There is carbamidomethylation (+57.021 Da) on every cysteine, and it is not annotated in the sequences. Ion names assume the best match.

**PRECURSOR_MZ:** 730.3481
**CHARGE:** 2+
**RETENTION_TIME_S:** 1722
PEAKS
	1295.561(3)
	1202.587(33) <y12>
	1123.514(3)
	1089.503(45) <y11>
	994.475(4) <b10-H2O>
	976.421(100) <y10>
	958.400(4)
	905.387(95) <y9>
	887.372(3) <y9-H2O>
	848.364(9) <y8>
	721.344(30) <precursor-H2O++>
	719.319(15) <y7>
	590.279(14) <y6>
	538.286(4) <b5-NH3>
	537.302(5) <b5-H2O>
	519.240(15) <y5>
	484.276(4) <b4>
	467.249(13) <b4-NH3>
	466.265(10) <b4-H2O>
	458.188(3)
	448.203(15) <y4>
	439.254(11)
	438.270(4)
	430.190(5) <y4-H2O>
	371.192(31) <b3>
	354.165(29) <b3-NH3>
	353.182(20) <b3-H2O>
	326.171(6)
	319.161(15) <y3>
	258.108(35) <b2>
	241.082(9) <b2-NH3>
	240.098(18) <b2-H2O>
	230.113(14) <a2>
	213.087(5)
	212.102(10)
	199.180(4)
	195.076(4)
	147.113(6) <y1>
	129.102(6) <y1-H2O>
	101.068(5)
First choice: QELLAGEEAAEGDK
Confidence: 99%
Monoisotopic mass: 1458.6838 Da | Error: -1.5 ppm | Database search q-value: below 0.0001 | Neutral mass: 1458.682 Da | Order not shown by the fragments: Q1-E2, G12-D13

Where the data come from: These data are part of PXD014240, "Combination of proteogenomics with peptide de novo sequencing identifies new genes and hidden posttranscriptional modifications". The sample originates from Sordaria macrospora. The sample: strain: R19027 (wild type); genotype: wild type; genome: PRJNA391581; material: mycelium; time: 7 days; medium: BMM liquid medium; method: trypsin digestion, pH 8. Protein digestion was performed with trypsin.